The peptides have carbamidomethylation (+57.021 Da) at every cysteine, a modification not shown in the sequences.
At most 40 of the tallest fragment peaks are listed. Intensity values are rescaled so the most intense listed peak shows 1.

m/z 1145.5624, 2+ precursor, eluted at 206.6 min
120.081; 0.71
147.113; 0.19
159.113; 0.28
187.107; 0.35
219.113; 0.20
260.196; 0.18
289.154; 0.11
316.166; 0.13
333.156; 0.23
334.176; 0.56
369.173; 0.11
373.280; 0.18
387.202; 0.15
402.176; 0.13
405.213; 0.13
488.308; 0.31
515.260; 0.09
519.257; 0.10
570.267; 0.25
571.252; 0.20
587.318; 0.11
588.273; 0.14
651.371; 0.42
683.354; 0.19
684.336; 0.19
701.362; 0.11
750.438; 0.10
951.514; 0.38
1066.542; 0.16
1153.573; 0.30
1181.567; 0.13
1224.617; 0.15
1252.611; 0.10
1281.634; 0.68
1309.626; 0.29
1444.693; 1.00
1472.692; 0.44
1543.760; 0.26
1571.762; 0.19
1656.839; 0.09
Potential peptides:
- SVFANSLVYGAS[Formyl]DSNVYDLLK (confidence 0.75)
Observed mass: 2289.110 Da
Fragment assignments:
147.113,y1
260.196,y2
373.280,y3
488.308,y4
651.371,y5
750.438,y6
951.514,y8
1066.542,y9
1181.567,y10
1252.611,y11
1309.626,y12
1472.692,y13
1571.762,y14
187.107,b2
334.176,b3
405.213,b4
519.257,b5
316.166,b3-H2O
387.202,b4-H2O
588.273,b6-H2O
701.362,b7-H2O
159.113,a2
219.113,internal FA
333.156,internal FAN
120.081,Imm-F

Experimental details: Sampled organism(s): Homo sapiens. Experimental condition: material: tumor tissue; clinical group: adamantinomatous craniopharyngioma. Digestion enzyme: trypsin. Setup: Q Exactive Plus, HCD.